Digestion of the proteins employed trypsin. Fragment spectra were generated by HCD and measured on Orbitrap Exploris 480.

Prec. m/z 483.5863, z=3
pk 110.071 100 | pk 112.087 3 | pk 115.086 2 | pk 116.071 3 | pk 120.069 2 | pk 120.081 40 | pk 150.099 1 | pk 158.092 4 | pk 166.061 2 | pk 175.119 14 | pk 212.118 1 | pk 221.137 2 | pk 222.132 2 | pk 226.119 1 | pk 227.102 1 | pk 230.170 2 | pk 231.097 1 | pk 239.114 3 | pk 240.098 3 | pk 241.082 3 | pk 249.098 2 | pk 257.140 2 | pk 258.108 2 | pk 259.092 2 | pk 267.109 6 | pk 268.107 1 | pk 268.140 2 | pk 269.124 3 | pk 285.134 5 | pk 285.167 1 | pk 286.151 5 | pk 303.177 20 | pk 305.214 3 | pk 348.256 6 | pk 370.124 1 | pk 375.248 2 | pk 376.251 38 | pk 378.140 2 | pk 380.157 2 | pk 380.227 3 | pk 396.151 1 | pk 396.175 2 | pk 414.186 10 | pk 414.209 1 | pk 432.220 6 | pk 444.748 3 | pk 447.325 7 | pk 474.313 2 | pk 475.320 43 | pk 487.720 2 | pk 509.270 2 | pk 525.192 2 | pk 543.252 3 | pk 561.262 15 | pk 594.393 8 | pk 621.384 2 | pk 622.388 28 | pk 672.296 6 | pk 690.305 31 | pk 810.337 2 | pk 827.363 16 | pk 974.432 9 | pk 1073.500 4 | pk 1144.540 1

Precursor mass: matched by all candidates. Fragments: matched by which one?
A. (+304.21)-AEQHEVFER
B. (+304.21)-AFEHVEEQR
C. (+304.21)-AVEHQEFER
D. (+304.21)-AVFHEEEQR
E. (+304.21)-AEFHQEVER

Selected: D, (+304.21)-AVFHEEEQR. The b and y ion matches total 4 for A, 8 for B, 7 for C, 16 for D and 3 for E.

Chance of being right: 99%
Peak annotations:
imm(H) 110.07
imm(R-NH3) 112.09
imm(F) 120.08
y1-NH3 158.09
y1 175.12
internal EE-CO 231.10
internal HE-CO 239.11
internal EQ-H2O 240.10
internal EE-H2O 241.08
internal HE-H2O 249.10
internal FH-CO 257.14
internal EQ 258.11
internal EE 259.09
internal HE 267.11
internal FH 285.13
y2-H2O 285.17
y2-NH3 286.15
y2 303.18
intact tag 305.21
a1 348.26
b1 376.25
internal HEE-H2O 378.14
b4++ 380.23
internal HEE 396.15
y6++ 414.19
y3-H2O 414.21
y3 432.22
b5++ 444.75
a2 447.33
b2 475.32
y7++ 487.72
b6++ 509.27
internal HEEE 525.19
y4-H2O 543.25
y4 561.26
a3 594.39
b3 622.39
y5-H2O 672.30
y5 690.31
y6-NH3 810.34
y6 827.36
y7 974.43
y8 1073.50